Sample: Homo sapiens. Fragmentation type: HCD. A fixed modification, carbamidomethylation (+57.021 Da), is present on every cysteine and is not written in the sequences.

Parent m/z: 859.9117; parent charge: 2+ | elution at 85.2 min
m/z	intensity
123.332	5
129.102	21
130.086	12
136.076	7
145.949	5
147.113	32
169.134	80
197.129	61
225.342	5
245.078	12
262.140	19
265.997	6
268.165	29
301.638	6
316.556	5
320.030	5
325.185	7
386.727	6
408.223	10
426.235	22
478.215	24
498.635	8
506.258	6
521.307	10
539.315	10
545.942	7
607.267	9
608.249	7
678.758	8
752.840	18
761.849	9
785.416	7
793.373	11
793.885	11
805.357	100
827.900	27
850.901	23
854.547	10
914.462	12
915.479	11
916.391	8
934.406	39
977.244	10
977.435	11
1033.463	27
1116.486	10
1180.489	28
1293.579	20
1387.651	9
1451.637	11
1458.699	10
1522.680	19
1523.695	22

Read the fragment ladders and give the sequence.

The precursor at m/z 859.9117, charge 2+, has a neutral mass of 1717.809 Da.

y ions read from the C-terminal end; the starting point is water plus a proton (19.018):
y1 147.113: +128.095 = K
y2 262.140: +115.027 = D
y4 478.215: +216.075 = a gap (could be D + T, or E + S, in either order)
y5 607.267: +129.052 = E
y7 805.357: +198.090 = a gap (could be P + T, in either order)
y8 934.406: +129.049 = E
y9 1033.463: +99.057 = V
y10 1180.489: +147.026 = M(+15.99)
y11 1293.579: +113.090 = L/I
y13 1451.637: +158.058 = a gap (could be A + S, or G + T, in either order)
y14 1522.680: +71.043 = A
Delta mass, final y ion to intact peptide (MH+): 196.14 = a gap (could be P + V, in either order)

The b ladder begins at 1.007 (a proton) and is read from the N-terminus:
b2 197.129: +196.122 = a gap (could be P + V, in either order)
b3 268.165: +71.036 = A
b4 325.185: +57.020 = G
b5 426.235: +101.050 = T
b6 539.315: +113.080 = L/I
b8 785.416: +246.101 = a gap (could be M(+15.99) + V, in either order)
b9 914.462: +129.046 = E

Combined: <gap 196.122>AGTLM(+15.99)VE<gap 198.090>E<gap 216.075>DK. These steps give only the mass of each gap. I and L are not distinguished.

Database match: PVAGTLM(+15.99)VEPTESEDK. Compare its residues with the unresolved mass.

PV weighs 196.121, for the gap of 196.122.
PT weighs 198.100, for the gap of 198.090.
SE weighs 216.075, for the gap of 216.075.
Whole peptide: calculated 1717.808 Da, measured 1717.809.

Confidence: 99%
Peak assignments: 805.36 [y7], 169.13 [a2], 197.13 [b2], 934.41 [y8], 147.11 [y1], 268.17 [b3], 1180.49 [y10], 1033.46 [y9], 478.22 [y4], 850.90 [precursor-H2O++], 1523.70 [y14 isotope], 426.24 [b5], 129.10 [y1-H2O], 1293.58 [y11], 1522.68 [y14], 262.14 [y2], 752.84 [y14-H2O++], 245.08 [internal ED], 130.09 [y1-NH3], 914.46 [b9], 1451.64 [y13], 408.22 [b5-H2O], 521.31 [b6-H2O], 539.32 [b6], 1458.70 [y14-CH4SO], 607.27 [y5], 761.85 [y14++], 1387.65 [y13-CH4SO], 916.39 [y8-H2O], 785.42 [b8], 325.19 [b4]